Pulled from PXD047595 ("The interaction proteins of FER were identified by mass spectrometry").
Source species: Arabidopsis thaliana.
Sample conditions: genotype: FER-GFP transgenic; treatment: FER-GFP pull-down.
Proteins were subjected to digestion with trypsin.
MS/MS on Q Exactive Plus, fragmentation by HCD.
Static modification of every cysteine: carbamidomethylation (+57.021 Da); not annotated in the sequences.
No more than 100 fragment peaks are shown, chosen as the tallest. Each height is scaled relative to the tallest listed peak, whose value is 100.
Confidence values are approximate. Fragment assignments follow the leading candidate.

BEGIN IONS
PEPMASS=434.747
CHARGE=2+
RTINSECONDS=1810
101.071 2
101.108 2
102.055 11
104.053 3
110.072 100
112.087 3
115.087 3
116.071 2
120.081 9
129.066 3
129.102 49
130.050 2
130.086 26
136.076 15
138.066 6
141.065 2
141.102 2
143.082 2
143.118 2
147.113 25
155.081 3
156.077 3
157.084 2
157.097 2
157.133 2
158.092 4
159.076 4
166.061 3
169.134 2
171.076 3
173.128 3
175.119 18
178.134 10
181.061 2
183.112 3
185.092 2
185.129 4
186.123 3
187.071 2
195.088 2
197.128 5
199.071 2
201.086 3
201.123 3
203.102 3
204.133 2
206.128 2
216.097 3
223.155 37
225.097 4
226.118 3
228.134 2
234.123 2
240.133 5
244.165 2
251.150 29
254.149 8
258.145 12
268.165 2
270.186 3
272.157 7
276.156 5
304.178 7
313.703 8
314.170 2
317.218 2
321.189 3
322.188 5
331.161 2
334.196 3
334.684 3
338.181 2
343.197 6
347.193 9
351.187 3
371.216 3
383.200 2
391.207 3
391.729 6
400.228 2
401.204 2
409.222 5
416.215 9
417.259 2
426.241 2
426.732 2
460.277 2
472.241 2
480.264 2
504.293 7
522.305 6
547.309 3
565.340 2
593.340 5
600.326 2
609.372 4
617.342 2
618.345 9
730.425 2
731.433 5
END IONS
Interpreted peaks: imm(K) (101.108); imm(E) (102.055); imm(H) (110.072); y1-18 (129.102); y1-17 (130.086); int. AS-18 (141.065); y1 (147.113); int. LA-28 (157.133); int. AS (159.076); int. SL-28 (173.128); int. SL-18 (183.112); int. LA (185.129); int. AE (201.086); int. SL (201.123); a2 (223.155); b2 (251.150); y2-18 (258.145); y2 (276.156); b3-18 (304.178); int. LAE (314.170); b3 (322.188); int. ASLA (343.197); y3 (347.193); b4-18 (391.207); int. SLAE (401.204); b4 (409.222); y4 (460.277); b5-18 (504.293); b5 (522.305); y5 (547.309); b6 (593.340); y6 (618.345); y7 (731.433)
What it could be:
* HLASLAEK | confident, 99%
Modified residues: none
Chemical formula: C38H65N11O12
Calculated mass: 867.4814 Da
Matched intensity: 63%
Bond coverage: 7 of 7
Neutral mass: 867.479 Da
Specificity: one end was not made by the enzyme